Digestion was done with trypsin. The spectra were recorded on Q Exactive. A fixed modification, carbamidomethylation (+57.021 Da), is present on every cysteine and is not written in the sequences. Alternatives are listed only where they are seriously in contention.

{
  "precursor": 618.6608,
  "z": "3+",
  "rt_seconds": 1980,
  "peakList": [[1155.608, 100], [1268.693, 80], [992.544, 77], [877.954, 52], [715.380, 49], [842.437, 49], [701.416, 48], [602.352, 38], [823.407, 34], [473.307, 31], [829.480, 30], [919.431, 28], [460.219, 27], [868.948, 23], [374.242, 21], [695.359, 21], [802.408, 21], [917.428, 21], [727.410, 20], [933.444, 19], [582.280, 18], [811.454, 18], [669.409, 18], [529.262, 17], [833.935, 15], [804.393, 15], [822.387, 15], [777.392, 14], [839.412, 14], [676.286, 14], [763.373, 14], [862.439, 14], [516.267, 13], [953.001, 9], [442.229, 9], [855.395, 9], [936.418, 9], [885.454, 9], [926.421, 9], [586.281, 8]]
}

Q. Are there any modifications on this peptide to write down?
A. No modification to report.

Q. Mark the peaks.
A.
* 374.242 = y3+
* 442.229 = VEVN internal
* 473.307 = y4+
* 586.281 = b6+
* 602.352 = y5+
* 701.416 = y6+
* 727.410 = y12++
* 829.480 = y7+
* 842.437 = y14++
* 862.439 = b8+
* 868.948 = y15-H2O++
* 877.954 = y15++
* 992.544 = y8+
* 1155.608 = y9+
* 1268.693 = y10+

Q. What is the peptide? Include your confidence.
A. VADDGKLYYQVEVNIK
Confidence: 99%

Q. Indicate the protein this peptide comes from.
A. PsbP domain-containing protein 1, chloroplastic (PPD1, O23403), residues 205 to 220; it is shared, with other genes numbering 1.

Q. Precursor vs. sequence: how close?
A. The deviation from the calculated m/z of 618.6596 is +1.9 ppm.